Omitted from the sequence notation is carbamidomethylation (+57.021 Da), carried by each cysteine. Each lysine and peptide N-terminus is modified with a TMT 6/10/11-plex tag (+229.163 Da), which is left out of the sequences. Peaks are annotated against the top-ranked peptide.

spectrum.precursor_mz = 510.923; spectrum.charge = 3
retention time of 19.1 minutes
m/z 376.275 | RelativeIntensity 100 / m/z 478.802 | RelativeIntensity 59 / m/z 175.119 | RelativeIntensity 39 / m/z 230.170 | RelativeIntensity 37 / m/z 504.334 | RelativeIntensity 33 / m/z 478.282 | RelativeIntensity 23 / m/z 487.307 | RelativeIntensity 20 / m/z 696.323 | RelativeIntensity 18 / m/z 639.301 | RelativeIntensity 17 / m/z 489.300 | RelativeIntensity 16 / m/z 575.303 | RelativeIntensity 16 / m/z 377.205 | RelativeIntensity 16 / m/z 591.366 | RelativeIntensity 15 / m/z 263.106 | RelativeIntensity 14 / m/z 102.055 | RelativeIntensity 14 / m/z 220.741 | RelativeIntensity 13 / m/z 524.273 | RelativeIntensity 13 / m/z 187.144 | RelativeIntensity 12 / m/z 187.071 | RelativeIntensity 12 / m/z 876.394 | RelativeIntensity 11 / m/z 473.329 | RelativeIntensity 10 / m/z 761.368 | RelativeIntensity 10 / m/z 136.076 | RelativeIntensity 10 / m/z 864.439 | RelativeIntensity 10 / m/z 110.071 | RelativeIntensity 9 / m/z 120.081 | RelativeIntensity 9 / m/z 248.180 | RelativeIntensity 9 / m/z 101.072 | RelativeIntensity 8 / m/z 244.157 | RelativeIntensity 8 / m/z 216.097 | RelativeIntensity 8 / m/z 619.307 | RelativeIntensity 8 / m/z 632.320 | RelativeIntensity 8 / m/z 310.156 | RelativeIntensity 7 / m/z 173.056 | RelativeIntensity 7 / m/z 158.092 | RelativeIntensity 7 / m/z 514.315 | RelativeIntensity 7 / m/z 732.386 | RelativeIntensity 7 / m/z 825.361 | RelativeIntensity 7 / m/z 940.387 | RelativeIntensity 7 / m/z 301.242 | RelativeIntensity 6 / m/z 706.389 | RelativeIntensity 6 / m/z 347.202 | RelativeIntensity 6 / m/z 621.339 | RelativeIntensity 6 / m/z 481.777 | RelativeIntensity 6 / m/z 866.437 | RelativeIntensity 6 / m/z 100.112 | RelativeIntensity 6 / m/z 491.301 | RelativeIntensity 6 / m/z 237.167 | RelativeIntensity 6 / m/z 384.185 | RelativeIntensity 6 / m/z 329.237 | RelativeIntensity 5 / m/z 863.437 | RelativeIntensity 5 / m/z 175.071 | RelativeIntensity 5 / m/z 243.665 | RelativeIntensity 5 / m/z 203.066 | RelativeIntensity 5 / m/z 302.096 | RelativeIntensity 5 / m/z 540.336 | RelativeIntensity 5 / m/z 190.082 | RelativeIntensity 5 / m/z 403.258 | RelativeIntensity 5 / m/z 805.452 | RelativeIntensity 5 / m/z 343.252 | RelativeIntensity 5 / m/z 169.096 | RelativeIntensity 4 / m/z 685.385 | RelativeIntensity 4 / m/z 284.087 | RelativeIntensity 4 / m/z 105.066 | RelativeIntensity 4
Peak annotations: 376.28 [y1 +K], 504.33 [y2 +Q], 591.37 [y3 +S], 706.39 [y4 +D], 377.21 [b1 +M(ox)], 524.27 [b2 +F], 639.30 [b3 +D], 696.32 [b4 +G], 825.36 [b5 +E], 940.39 [b6 +D], 487.31 [y2-17], 244.16 [y2-17^2], 575.30 [b3-64], 632.32 [b4-64], 761.37 [b5-64], 876.39 [b6-64], 284.09 [int. DGE-18], 302.10 [int. DGE], 101.07 [immonium Q], 102.06 [immonium E], 120.08 [immonium F], 230.17 [cleaved tag]
Sequence: M(ox)FDGEDSQK
Chance of being right: 99%
Modified residues: oxidation on M1; Elemental formula: C59[13C]8H105N13[15N]2O23S; Intensity explained: 49%; Cleavages seen: 8 of 8; Protein: Glycine betaine/L-proline ABC transporter substrate-binding protein ProX (proX, A0A6P1ZF96); Organism: Oceanidesulfovibrio marinus; Measured neutral mass: 1529.747 Da

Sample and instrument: Species sampled: Oceanidesulfovibrio marinus. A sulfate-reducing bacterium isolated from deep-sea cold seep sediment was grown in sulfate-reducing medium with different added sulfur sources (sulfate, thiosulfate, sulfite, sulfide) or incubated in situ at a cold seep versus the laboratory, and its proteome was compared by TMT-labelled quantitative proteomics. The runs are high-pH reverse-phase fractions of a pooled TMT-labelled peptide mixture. The sample: run type: fraction series; strain: CS1; material: cells. Protease used: trypsin. MS2 spectra: HCD, acquired on Q Exactive Plus.